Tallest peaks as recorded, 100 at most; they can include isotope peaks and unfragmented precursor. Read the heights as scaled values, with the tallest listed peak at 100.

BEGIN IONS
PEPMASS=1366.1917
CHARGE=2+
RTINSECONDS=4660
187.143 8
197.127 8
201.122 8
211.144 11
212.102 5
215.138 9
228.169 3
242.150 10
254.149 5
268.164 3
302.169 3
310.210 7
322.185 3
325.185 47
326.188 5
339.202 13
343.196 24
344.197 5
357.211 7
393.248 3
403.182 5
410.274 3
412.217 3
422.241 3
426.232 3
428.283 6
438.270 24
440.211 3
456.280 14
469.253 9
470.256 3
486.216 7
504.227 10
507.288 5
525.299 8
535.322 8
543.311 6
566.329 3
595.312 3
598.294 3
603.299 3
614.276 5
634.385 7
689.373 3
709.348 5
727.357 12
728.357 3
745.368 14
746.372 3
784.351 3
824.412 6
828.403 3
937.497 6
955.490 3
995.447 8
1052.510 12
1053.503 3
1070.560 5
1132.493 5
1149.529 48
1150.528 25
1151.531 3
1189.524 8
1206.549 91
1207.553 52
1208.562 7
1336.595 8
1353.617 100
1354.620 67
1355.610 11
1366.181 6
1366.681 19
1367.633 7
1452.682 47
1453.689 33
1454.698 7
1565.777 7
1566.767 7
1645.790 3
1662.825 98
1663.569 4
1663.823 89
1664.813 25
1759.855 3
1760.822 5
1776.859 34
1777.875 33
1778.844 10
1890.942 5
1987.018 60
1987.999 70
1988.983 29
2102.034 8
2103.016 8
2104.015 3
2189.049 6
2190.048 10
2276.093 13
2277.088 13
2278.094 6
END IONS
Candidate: AAVTLSSDPINPIVFGPGPNE(cam)EFFR (85%)
Mods: carbamidomethylation on E21; Molecular formula: C125H187N31O38; Theoretical neutral mass: 2730.3653 Da; Precursor error: +1.3 ppm; Share of listed intensity explained: 82%; Bond coverage: 18 of 24; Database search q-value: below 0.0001; Protein: Uncharacterized protein (PHATRDRAFT_44488, B7FUA4); Organism: Phaeodactylum tricornutum; Order taken from the database: A1-V3, P9-I10, P17-G18, P19-N20, F24-R25
Assigned peaks:
mz,ion
187.14,internal TL-CO
197.13,internal TL-H2O
201.12,internal VT
211.14,internal PI
212.10,internal NP
215.14,internal TL
242.15,b3
302.17,internal TLS
310.21,internal PIV
322.19,y2
325.19,b4-H2O
326.19,b4-H2O isotope
343.20,b4
344.20,b4 isotope
403.18,internal LSSD
422.24,internal PINP
428.28,a5
438.27,b5-H2O
440.21,internal DPIN
456.28,b5
469.25,y3
470.26,y3 isotope
525.30,b6-H2O
535.32,internal PINPI
543.31,b6
598.29,y4
634.39,internal PINPIV
727.36,b8-H2O
728.36,b8-H2O isotope
745.37,b8
746.37,b8 isotope
784.35,y5
824.41,b9-H2O
937.50,b10-H2O
995.45,y7
1052.51,b11-NH3
1132.49,y9-NH3
1149.53,y9
1150.53,y9 isotope
1151.53,y9 2nd isotope
1189.52,y10-NH3
1206.55,y10
1207.55,y10 isotope
1208.56,y10 2nd isotope
1336.60,y11-NH3
1353.62,y11
1354.62,y11 isotope
1366.18,precursor²⁺
1452.68,y12
1453.69,y12 isotope
1454.70,y12 2nd isotope
1565.78,y13
1566.77,y13 isotope
1645.79,y14-NH3
1662.83,y14
1663.82,y14 isotope
1664.81,y14 2nd isotope
1759.86,y15-NH3
1776.86,y15
1777.88,y15 isotope
1987.02,y17
2102.03,y18
2189.05,y19
2190.05,y19 isotope
2276.09,y20
2277.09,y20 isotope
2278.09,y20 2nd isotope

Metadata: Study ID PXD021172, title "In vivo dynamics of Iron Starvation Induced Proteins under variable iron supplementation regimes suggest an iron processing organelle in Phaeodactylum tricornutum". Taxonomy: Phaeodactylum tricornutum. The peptides result from digestion with trypsin. Measured on Q Exactive Plus.